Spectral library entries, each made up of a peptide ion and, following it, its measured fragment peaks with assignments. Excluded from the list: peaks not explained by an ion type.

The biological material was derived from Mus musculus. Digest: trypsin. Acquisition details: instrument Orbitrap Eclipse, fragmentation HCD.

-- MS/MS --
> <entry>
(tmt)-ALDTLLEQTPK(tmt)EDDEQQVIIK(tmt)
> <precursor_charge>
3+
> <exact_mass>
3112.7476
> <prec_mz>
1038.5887
ion at 1214.685, 2 [b(9)]
ion at 1201.698, 2 [y(8)]
ion at 1114.637, 6 [b(8) iso1]
ion at 1113.635, 5 [b(8)]
ion at 1086.664, 3 [y(7)]
ion at 985.577, 11 [b(7)]
ion at 951.043, 4 [y(12)^2 iso1]
ion at 950.543, 2 [y(12)^2]
ion at 943.456, 2 [internal PK(tmt)EDDE]
ion at 856.534, 14 [b(6)]
ion at 829.570, 2 [y(5)]
ion at 828.539, 2 [a(6)]
ion at 814.414, 7 [internal PK(tmt)EDD]
ion at 743.450, 24 [b(5)]
ion at 725.440, 4 [b(5)-H2O]
ion at 715.455, 8 [a(5)]
ion at 701.512, 5 [y(4)]
ion at 699.387, 4 [internal PK(tmt)ED]
ion at 630.366, 27 [b(4)]
ion at 612.355, 4 [b(4)-H2O]
ion at 602.444, 13 [y(3)]
ion at 602.371, 3 [a(4)]
ion at 584.361, 2 [internal PK(tmt)E]
ion at 556.366, 2 [internal TPK(tmt)]
ion at 529.318, 46 [b(3)]
ion at 489.360, 20 [y(2)]
ion at 455.318, 3 [internal PK(tmt)]
ion at 443.250, 2 [internal LDTL]
ion at 414.291, 12 [b(2)]
ion at 386.297, 4 [a(2)]
ion at 376.276, 44 [y(1)]
ion at 330.166, 3 [internal LDT]
ion at 312.155, 4 [internal LDT-H2O]
ion at 301.207, 27 [b(1)]
ion at 273.212, 16 [a(1)]
ion at 258.108, 2 [internal EQ]
ion at 243.134, 2 [internal LE]
ion at 240.098, 4 [internal EQ-H2O]
ion at 230.170, 100 [intact tag]
ion at 228.134, 2 [internal QV]
ion at 217.082, 2 [internal DT]
ion at 215.139, 2 [internal TL]
ion at 200.139, 2 [internal QV-CO]
ion at 187.144, 2 [internal TL-CO]
Est. probability: 99%

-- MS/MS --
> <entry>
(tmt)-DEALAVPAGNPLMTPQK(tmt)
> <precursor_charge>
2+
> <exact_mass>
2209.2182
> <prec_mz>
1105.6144
ion at 1167.617, 2 [b(10)]
ion at 1043.610, 7 [y(7)]
ion at 833.474, 5 [y(5)]
ion at 828.464, 26 [b(6)]
ion at 800.471, 6 [a(6)]
ion at 729.397, 94 [b(5)]
ion at 711.385, 3 [b(5)-H2O]
ion at 702.433, 16 [y(4)]
ion at 701.402, 13 [a(5)]
ion at 685.408, 3 [y(4)-NH3]
ion at 658.360, 97 [b(4)]
ion at 640.349, 3 [b(4)-H2O]
ion at 630.365, 27 [a(4)]
ion at 601.386, 57 [y(3)]
ion at 550.298, 3 [internal PAGNPL]
ion at 545.276, 90 [b(3)]
ion at 517.281, 21 [a(3)]
ion at 504.333, 9 [y(2)]
ion at 487.307, 3 [y(2)-NH3]
ion at 474.239, 68 [b(2)]
ion at 446.244, 23 [a(2)]
ion at 443.232, 2 [internal PLMT]
ion at 437.214, 5 [internal PAGNP]
ion at 376.275, 40 [y(1)]
ion at 345.197, 32 [b(1)]
ion at 342.184, 3 [internal PLM]
ion at 340.161, 23 [internal PAGN]
ion at 243.108, 3 [internal AGN]
ion at 230.170, 100 [intact tag]
ion at 226.118, 9 [internal PQ]
ion at 212.103, 3 [internal NP]
ion at 211.144, 11 [internal PL]
ion at 199.107, 3 [internal TP]
ion at 197.128, 2 [internal VP]
ion at 183.149, 11 [internal PL-CO]
ion at 169.097, 7 [internal PA]
ion at 141.102, 5 [internal PA-CO]
Est. probability: 99%

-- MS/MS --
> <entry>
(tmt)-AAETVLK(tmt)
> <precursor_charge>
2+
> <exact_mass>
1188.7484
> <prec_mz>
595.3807
ion at 889.556, 15 [y(6)]
ion at 818.519, 8 [y(5)]
ion at 814.487, 16 [b(6)]
ion at 800.507, 2 [y(5)-H2O]
ion at 786.492, 2 [a(6)]
ion at 701.403, 33 [b(5)]
ion at 689.476, 15 [y(4)]
ion at 683.393, 9 [b(5)-H2O]
ion at 673.409, 11 [a(5)]
ion at 602.335, 43 [b(4)]
ion at 588.428, 12 [y(3)]
ion at 584.324, 7 [b(4)-H2O]
ion at 574.340, 8 [a(4)]
ion at 501.287, 34 [b(3)]
ion at 489.360, 30 [y(2)]
ion at 473.292, 10 [a(3)]
ion at 376.276, 41 [y(1)]
ion at 372.245, 19 [b(2)]
ion at 359.250, 1 [y(1)-NH3]
ion at 344.250, 7 [a(2)]
ion at 302.135, 3 [internal AET]
ion at 301.207, 29 [b(1)]
ion at 284.124, 3 [internal AET-H2O]
ion at 273.212, 20 [a(1)]
ion at 230.170, 100 [intact tag]
ion at 201.123, 1 [internal TV]
ion at 201.087, 3 [internal AE]
ion at 173.128, 1 [internal TV-CO]
Est. probability: 99%